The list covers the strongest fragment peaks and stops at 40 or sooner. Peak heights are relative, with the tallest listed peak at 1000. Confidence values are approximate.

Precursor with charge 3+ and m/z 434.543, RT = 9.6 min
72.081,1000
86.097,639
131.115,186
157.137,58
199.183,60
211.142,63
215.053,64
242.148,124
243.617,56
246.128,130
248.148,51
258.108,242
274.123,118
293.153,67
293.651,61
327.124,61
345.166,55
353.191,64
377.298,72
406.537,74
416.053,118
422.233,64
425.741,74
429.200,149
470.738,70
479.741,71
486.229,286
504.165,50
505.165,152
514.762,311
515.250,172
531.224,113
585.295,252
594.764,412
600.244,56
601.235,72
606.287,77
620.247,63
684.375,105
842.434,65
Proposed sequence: APKM(ox)ESGVDSHK, 60%
Ion assignments: Imm-V at 72.081, y4 at 486.229, y5 at 585.295, y5^2 at 293.153, y3-H2O at 353.191, y4^2 at 243.617

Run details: Digest: trypsin. Precursor fragmentation: CID.